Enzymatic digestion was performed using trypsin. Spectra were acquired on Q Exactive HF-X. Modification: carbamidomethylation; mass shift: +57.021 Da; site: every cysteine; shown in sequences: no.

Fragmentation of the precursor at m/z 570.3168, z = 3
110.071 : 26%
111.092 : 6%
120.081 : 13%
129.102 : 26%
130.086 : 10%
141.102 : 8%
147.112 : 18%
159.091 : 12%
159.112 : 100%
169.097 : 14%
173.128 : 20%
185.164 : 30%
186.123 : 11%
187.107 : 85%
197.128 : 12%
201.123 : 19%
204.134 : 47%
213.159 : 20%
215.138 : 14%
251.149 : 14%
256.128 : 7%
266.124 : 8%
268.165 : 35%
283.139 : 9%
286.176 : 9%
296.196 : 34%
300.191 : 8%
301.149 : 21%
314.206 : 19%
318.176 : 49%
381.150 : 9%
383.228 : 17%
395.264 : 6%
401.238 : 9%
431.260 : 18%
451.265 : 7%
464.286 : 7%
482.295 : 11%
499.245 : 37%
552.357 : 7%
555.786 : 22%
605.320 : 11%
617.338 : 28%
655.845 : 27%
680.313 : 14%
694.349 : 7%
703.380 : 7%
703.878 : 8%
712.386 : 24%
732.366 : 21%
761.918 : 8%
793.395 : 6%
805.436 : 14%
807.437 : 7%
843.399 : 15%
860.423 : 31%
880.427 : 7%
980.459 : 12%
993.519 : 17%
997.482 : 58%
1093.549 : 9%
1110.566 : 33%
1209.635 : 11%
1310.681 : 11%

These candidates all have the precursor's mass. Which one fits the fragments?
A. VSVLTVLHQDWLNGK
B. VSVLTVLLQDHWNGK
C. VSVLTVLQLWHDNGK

Choice A, VSVLTVLHQDWLNGK.

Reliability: firm, 99%
Marked peaks:
147.112  y1
204.134  y2
318.176  y3
431.260  y4
617.338  y5
732.366  y6
860.423  y7
997.482  y8
499.245  y8(2+)
1110.566  y9
555.786  y9(2+)
1209.635  y10
605.320  y10(2+)
1310.681  y11
655.845  y11(2+)
712.386  y12(2+)
761.918  y13(2+)
805.436  y14(2+)
187.107  b2
286.176  b3
129.102  y1-H2O
130.086  y1-NH3
186.123  y2-H2O
301.149  y3-NH3
843.399  y7-NH3
980.459  y8-NH3
1093.549  y9-NH3
703.380  y12-H2O(2+)
703.878  y12-NH3(2+)
169.097  b2-H2O
268.165  b3-H2O
482.295  b5-H2O
159.112  a2
173.128  internal TV-CO
185.164  internal VL-CO
197.128  internal LT-H2O
201.123  internal TV
213.159  internal VL
215.138  internal LT
251.149  internal LH
266.124  internal HQ
296.196  internal VLT-H2O
300.191  internal SVL
314.206  internal VLT
381.150  internal HQD
401.238  internal SVLT
451.265  internal TVLH
110.071  imm. H
159.091  imm. W